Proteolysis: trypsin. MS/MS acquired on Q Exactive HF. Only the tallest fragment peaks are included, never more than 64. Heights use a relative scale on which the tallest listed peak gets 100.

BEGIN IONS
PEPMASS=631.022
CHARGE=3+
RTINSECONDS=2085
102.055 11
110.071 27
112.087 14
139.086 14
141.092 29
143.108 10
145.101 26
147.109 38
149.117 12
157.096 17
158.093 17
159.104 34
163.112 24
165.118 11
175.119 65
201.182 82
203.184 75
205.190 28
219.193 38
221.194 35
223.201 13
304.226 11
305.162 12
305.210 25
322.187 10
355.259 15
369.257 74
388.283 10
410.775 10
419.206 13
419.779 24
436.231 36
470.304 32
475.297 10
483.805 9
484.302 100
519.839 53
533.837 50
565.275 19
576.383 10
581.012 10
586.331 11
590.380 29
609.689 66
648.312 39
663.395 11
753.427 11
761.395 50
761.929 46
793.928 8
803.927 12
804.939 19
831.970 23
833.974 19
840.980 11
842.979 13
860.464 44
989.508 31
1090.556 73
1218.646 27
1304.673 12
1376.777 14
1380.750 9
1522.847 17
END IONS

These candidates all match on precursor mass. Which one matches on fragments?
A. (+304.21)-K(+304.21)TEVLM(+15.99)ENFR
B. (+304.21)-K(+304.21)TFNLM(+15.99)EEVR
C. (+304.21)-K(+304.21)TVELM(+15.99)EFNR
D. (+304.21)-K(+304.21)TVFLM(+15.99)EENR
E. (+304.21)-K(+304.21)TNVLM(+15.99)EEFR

A fits best.

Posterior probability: 99%
Fragment annotation:
mz,ion
484.302,b3²⁺
369.257,b1²⁺
1090.556,y9-CH4SO
609.689,precursor-CH4SO³⁺
175.119,y1
533.837,b4²⁺
761.395,y6-CH4SO
860.464,y7-CH4SO
648.312,y5-CH4SO
436.231,y3
989.508,y8-CH4SO
590.380,b5²⁺
305.210,intact tag
419.779,b2²⁺
565.275,y4
158.093,y1-NH3
112.087,immonium R-NH3
419.206,y3-NH3
305.162,y2-NH3
102.055,immonium E
322.187,y2
475.297,b3-H2O²⁺
410.775,b2-H2O²⁺